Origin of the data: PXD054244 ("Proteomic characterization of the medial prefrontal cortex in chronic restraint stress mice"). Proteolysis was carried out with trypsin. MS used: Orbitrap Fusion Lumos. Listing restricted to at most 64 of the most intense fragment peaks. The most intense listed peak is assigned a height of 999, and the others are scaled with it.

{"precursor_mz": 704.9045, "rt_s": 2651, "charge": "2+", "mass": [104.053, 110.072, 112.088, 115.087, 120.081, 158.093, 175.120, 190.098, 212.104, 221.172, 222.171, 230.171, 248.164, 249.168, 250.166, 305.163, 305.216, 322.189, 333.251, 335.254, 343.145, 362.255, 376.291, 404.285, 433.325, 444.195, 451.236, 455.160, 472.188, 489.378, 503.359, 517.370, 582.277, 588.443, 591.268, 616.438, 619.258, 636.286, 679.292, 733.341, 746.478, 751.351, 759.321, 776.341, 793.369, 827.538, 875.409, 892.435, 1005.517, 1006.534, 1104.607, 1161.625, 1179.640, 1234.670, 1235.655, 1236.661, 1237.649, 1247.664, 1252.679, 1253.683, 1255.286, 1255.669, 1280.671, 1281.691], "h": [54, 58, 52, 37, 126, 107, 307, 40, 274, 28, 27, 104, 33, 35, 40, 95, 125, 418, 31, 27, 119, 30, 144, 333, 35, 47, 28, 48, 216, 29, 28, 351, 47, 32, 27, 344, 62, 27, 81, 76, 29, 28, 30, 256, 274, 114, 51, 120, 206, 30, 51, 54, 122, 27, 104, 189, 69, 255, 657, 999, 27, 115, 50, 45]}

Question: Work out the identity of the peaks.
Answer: [(104.053, "Imm-M"), (112.088, "Imm-R-NH3"), (120.081, "Imm-F"), (158.093, "y1-NH3"), (175.120, "y1"), (212.104, "int(PN)"), (305.163, "y2-NH3"), (305.216, "tag ion"), (322.189, "y2"), (343.145, "int(PNM)"), (376.291, "a1"), (404.285, "b1"), (451.236, "y3"), (472.188, "int(PNME)"), (489.378, "a2"), (517.370, "b2"), (582.277, "y4"), (588.443, "a3"), (616.438, "b3"), (619.258, "int(PNMEF)"), (679.292, "y5-NH3"), (776.341, "y6-NH3"), (793.369, "y6"), (827.538, "b5"), (875.409, "y7-NH3"), (892.435, "y7"), (1005.517, "y8"), (1234.670, "b8")]

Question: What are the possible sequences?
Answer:
* (+304.21)-VIVPNMEFR: 99%

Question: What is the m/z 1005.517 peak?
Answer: That peak, m/z 1005.517, is y8: the last 8 residues (IVPNMEFR), charge 1+.

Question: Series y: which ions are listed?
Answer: y1, y2, y3, y4, y6, y7 and y8.

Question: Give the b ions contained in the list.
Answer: b1, b2, b3, b5 and b8.

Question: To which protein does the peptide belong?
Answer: Exportin-2 (Cse1l, Q9ERK4), residues 347 to 355.